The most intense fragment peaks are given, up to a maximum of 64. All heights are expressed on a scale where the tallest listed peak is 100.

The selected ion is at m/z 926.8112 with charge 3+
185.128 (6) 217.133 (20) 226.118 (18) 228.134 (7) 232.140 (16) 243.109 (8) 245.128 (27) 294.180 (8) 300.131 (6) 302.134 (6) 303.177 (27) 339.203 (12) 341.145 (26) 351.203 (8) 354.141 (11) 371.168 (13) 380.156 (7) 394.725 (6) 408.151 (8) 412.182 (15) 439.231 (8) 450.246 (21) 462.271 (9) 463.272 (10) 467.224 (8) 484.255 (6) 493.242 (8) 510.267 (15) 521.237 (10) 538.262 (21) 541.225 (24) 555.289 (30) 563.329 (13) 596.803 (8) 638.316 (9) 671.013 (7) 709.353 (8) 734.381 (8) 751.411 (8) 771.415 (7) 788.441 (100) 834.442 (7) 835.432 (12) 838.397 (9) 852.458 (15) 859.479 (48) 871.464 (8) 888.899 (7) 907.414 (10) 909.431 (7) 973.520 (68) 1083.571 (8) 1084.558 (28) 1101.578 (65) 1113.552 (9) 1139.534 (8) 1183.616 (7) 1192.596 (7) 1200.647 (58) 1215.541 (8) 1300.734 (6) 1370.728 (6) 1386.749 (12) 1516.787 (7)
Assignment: LAGNQAPVTPDQAESVVQNAPQLFAGR - confident
Chemical formula: C120H192N36O40
Mass error: +0.8 ppm
Bond coverage: 16 of 26
Protein: Lipoprotein, putative (CT0711, Q8KEH8)
Measured neutral mass: 2777.412 Da
Peak identities: 185.13 [b2], 226.12 [int. PQ], 228.13 [int. VQ], 232.14 [y2], 243.11 [int. NQ], 300.13 [int. GNQ], 303.18 [y3], 339.20 [int. PQL], 341.15 [int. PDQ], 371.17 [int. AGNQ], 394.73 [y7²⁺], 412.18 [int. PDQA], 450.25 [y4], 467.22 [b5-NH3], 484.26 [b5], 538.26 [b6-NH3], 541.23 [int. PDQAE], 555.29 [b6], 563.33 [y5], 638.32 [int. PVTPDQ], 734.38 [b8-NH3], 751.41 [b8], 771.42 [y7-NH3], 788.44 [y7], 834.44 [b9-H2O], 835.43 [b9-NH3], 852.46 [b9], 859.48 [y8], 973.52 [y9], 1084.56 [y10-NH3], 1101.58 [y10], 1183.62 [y11-NH3], 1192.60 [b12], 1200.65 [y11], 1386.75 [y13]

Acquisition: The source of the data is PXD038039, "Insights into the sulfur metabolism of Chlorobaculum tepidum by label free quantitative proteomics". The material is from Chlorobaculum tepidum TLS. Recorded for this sample: material: whole cell lysate; time: 40 hours post incubation. Protease: trypsin. Fragmentation technique: HCD.